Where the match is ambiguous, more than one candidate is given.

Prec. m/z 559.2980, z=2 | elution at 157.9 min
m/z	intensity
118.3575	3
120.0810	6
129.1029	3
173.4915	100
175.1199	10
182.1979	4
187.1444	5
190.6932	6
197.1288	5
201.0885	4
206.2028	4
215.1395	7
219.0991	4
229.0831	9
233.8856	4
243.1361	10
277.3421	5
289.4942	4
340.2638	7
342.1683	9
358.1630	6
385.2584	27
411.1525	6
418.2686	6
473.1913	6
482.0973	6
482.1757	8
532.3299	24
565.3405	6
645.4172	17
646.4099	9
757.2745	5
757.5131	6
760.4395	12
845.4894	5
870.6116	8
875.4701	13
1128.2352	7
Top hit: (fo)-TLDDLFPLR, 85%
Precursor mass error: -0.1 ppm
Intensity explained: 36%
Bonds covered: 6 of 8
Stretches of unproven order: T1-L2, P7-L8
Matched peaks: 175.1199 y1, 385.2584 y3, 532.3299 y4, 645.4172 y5, 760.4395 y6, 875.4701 y7, 243.1361 b2, 358.1630 b3, 473.1913 b4, 215.1395 a2, 120.0810 immonium F

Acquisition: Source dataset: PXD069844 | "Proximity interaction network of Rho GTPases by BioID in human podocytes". Organism: Homo sapiens. Sample conditions: material: immortalized podocytes, streptavidin pulldown; treatment: BioID bait Cdc42; genotype: wild type. Peptides were produced with trypsin as the protease. Source instrument: Orbitrap Fusion.